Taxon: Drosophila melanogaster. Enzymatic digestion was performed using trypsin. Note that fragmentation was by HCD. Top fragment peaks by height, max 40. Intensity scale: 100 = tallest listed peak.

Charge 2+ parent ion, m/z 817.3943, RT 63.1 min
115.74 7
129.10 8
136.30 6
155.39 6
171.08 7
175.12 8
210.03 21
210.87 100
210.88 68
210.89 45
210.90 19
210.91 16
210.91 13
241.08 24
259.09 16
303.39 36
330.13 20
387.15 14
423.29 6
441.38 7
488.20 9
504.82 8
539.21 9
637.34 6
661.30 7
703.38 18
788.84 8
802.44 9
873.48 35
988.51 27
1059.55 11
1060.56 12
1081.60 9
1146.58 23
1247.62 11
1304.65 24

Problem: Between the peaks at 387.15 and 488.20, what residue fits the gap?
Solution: Difference 101.05, in line with threonine (T) (residue mass 101.05).

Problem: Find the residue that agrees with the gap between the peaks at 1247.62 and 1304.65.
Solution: Difference 57.03, in line with glycine (G) (residue mass 57.02).

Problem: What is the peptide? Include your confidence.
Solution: (+42.01)-SEAGTSADAVAAEKER
How sure: 0.99

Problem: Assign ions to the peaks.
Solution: y8 873.48, y9 988.51, y13 1304.65, b2-18 241.08, y11 1146.58, b3 330.13, y6 703.38, b2 259.09, b4 387.15, y10 13C 1060.56, y12 1247.62, y10 1059.55, b5 488.20, y7 802.44, y1 175.12